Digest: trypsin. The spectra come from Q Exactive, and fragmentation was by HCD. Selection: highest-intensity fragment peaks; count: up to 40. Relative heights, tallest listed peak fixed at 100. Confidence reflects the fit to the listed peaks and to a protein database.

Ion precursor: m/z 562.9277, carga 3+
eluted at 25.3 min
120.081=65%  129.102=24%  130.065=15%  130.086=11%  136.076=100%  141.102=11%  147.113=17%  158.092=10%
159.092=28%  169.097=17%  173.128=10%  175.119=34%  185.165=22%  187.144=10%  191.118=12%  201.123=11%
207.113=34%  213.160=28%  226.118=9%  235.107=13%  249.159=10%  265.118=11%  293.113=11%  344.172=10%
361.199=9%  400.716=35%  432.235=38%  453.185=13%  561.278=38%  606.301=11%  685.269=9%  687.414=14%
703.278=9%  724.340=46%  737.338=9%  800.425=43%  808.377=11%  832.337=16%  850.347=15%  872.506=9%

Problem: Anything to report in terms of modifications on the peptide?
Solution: Nope.

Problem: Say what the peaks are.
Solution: y1 +R (175.119), y2 +W (361.199), y3 +A (432.235), y4 +E (561.278), y5 +Y (724.340), b4 (453.185), b6 +YS (703.278), b7 +F (850.347), y1-NH3 (158.092), y2-NH3 (344.172), b6-H2O (685.269), b7-H2O (832.337), internal SF-CO (207.113), internal SF (235.107), internal YE-CO (265.118), internal YE (293.113), imm. F (120.081), imm. Y (136.076), imm. W (159.092)

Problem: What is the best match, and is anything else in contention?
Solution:
- SNNHYSFIYEAWR - 0.99

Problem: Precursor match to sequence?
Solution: Error in ppm: +1.5 (calculated m/z 562.9268).

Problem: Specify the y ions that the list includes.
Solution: y1, y2, y3, y4 and y5.

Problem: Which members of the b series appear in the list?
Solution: b4, b6 and b7.

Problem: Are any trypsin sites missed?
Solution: No site was missed.